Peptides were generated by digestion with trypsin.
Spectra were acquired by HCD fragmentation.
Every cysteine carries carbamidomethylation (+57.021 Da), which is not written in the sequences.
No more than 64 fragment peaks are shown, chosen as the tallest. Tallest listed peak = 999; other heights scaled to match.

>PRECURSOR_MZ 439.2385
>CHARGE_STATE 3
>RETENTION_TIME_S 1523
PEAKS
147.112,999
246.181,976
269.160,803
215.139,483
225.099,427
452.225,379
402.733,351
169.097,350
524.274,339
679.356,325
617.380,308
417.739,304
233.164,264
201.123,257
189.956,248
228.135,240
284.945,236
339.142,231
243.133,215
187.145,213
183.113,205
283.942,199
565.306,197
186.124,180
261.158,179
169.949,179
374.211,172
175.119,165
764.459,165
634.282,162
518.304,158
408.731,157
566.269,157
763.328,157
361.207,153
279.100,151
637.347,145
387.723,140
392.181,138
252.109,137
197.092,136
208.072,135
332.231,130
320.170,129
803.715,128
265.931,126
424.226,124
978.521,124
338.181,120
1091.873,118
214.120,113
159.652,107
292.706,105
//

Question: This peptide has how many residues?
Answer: Peptide length = 11 residues.

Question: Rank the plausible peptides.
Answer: ISHNINIYDVK, almost certain, 99%

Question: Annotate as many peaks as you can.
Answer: 147.112 -> y1+, 183.113 -> b2-H2O+, 201.123 -> b2+, 246.181 -> y2+, 320.170 -> b3-H2O+, 338.181 -> b3+, 339.142 -> SHN internal, 361.207 -> y3+, 392.181 -> IYD internal, 424.226 -> y7-NH3++, 452.225 -> b4+, 524.274 -> y4+, 565.306 -> b5+, 637.347 -> y5+, 679.356 -> b6+, 978.521 -> y8+

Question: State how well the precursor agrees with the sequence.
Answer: Error in ppm: +0.4 (calculated m/z 439.2383).

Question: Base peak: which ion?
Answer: The m/z 147.112 peak is y1+, meaning the last residue (K), charge 1+.

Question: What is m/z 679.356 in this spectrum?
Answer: It is b6+ at m/z 679.356: the first 6 residues (ISHNIN), charge 1+.